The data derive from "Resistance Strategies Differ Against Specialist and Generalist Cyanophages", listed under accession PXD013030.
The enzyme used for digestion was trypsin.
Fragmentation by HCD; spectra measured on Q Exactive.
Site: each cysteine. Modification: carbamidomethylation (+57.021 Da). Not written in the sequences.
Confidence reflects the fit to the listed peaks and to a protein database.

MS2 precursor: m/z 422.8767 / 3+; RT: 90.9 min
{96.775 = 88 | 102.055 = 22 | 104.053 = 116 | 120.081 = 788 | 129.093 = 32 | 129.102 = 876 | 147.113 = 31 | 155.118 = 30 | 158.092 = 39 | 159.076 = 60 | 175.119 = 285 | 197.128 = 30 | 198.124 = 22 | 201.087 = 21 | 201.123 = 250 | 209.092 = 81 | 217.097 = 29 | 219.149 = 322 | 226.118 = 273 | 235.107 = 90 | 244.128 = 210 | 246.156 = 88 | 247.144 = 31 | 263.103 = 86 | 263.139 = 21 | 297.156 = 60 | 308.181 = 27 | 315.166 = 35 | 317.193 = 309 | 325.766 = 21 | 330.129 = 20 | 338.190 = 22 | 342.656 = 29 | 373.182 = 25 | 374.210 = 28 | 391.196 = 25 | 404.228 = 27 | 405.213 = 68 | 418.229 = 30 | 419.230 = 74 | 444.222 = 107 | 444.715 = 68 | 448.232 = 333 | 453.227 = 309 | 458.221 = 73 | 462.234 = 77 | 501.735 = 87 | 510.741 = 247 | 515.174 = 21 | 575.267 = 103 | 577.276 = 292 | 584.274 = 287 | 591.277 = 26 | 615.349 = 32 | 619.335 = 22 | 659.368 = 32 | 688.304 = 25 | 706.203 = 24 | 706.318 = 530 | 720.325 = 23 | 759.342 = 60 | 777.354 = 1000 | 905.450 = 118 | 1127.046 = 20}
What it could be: {"VFDKAEEMAAR": 0.99}
Elemental formula: C54H87N15O18S; Theoretical neutral mass: 1265.6074 Da; Order not fixed by the main ion series: none
Labelled peaks: 102.055 -> imm E | 104.053 -> imm M | 120.081 -> imm F | 158.092 -> y1-NH3 | 175.119 -> y1 | 201.087 -> AE internal | 219.149 -> a2 | 235.107 -> FD-CO internal | 244.128 -> DK internal | 246.156 -> y2 | 247.144 -> b2 | 263.103 -> FD internal | 315.166 -> DKA internal | 317.193 -> y3 | 330.129 -> AEE internal | 391.196 -> FDK internal | 444.222 -> y8-H2O++ | 444.715 -> y8-NH3++ | 448.232 -> y4 | 453.227 -> y8++ | 458.221 -> KAEE internal | 462.234 -> FDKA internal | 501.735 -> y9-H2O++ | 510.741 -> y9++ | 575.267 -> y10-H2O++ | 577.276 -> y5 | 584.274 -> y10++ | 688.304 -> y6-H2O | 706.318 -> y6 | 759.342 -> y7-H2O | 777.354 -> y7 | 905.450 -> y8